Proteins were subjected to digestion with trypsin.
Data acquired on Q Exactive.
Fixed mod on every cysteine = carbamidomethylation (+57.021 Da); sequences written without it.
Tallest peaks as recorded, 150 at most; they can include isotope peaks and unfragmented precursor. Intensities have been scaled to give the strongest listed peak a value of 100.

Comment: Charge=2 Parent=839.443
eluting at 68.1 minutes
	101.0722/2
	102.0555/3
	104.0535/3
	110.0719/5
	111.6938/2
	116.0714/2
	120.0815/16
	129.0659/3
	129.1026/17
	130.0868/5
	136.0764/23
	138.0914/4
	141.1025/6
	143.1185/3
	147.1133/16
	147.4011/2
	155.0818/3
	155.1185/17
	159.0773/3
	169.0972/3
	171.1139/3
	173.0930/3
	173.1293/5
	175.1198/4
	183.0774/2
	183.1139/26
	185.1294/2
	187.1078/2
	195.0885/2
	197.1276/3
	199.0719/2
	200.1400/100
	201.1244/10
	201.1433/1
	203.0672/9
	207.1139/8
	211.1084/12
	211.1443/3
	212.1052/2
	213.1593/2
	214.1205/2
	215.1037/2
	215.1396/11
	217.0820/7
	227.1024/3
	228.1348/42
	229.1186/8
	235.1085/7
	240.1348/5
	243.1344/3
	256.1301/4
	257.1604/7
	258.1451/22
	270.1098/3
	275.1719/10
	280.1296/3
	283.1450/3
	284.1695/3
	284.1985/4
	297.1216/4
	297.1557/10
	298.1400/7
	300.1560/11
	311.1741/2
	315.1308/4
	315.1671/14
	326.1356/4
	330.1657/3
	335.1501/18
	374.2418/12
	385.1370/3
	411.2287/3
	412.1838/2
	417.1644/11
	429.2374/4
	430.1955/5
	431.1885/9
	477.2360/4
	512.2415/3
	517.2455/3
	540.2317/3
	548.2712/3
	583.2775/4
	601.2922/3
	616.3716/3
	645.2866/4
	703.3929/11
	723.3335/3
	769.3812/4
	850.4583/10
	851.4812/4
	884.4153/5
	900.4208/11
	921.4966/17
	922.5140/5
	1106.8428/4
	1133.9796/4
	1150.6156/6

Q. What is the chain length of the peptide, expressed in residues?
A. Number of residues: 15.

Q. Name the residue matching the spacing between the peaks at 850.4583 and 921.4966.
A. With a residue mass of 71.0371, alanine (A) matches the gap of 71.0383.

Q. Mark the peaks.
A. 147.1133 y1; 275.1719 y2; 374.2418 y3; 616.3716 y5; 703.3929 y6; 850.4583 y7; 921.4966 y8; 228.1348 b2; 315.1671 b3; 430.1955 b4; 129.1026 y1-H2O; 130.0868 y1-NH3; 257.1604 y2-H2O; 258.1451 y2-NH3; 211.1084 b2-NH3; 297.1557 b3-H2O; 298.1400 b3-NH3; 412.1838 b4-H2O; 512.2415 b5-NH3; 200.1400 a2; 173.1293 internal LS-CO; 183.1139 internal LS-H2O; 185.1294 internal IA; 187.1078 internal DV-CO; 199.0719 internal SE-H2O; 201.1244 internal LS; 203.0672 internal SD; 207.1139 internal FS-CO; 213.1593 internal IV; 215.1037 internal DV; 215.1396 internal EI-CO; 217.0820 internal SE; 229.1186 internal DI; 235.1085 internal FS; 243.1344 internal EI; 300.1560 internal DIA; 330.1657 internal SEI; 417.1644 internal SDVD; 429.2374 internal SEIV; 477.2360 internal FSEI; 101.0722 Imm-Q; 102.0555 Imm-E; 120.0815 Imm-F; 201.1433 a2 13C

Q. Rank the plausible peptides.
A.
1) NLSDVDIAFSEIVQK - 0.99

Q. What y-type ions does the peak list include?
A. y1, y2, y3, y5, y6, y7 and y8.